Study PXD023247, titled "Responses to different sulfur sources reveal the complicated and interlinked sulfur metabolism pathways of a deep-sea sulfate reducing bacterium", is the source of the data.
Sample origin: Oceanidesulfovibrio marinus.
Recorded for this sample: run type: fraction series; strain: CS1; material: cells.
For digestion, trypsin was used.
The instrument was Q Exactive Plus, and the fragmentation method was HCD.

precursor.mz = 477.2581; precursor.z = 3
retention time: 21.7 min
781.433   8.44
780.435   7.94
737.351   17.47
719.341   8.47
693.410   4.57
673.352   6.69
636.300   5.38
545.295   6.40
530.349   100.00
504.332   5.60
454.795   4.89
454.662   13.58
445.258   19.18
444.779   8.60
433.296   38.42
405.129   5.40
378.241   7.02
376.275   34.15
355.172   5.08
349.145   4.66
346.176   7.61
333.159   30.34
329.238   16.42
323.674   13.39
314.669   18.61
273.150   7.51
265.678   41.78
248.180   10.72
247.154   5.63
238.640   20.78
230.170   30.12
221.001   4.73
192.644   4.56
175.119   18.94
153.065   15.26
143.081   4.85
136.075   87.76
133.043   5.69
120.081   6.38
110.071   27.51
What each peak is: y1 +K[TMT6plex] = 376.275; y2 +G = 433.296; y3 +P = 530.349; y3^2+ = 265.678; y4 +Y = 693.410; b1 +[TMT6plex]-V = 329.238; b3 +M[Oxidation]C[Carbamidomethyl] = 636.300; b4 +T = 737.351; b4-CH4SO = 673.352; b4-H2O = 719.341; imm(C(cam)) = 133.043; imm(Y) = 136.075; whole tag = 230.170
Putative peptide: [TMT6plex]-VM[Oxidation]C[Carbamidomethyl]TYPGK[TMT6plex]
How sure: high
Modified residues: a TMT 6/10/11-plex tag on the N-terminus, oxidation on M2, carbamidomethylation on C3 and a TMT 6/10/11-plex tag on K8
Theoretical neutral mass: 1428.7511 Da
Precursor mass error: +1.0 ppm
Share of listed intensity explained: 57%
Protein match: GAK system XXXCH domain-containing protein (DQK91_12515, A0A6P1ZH89)
Protein positions: 136-143
Protein's organism: Oceanidesulfovibrio marinus
Observed mass: 1428.752 Da
Residues whose order the peaks leave open: M2-C3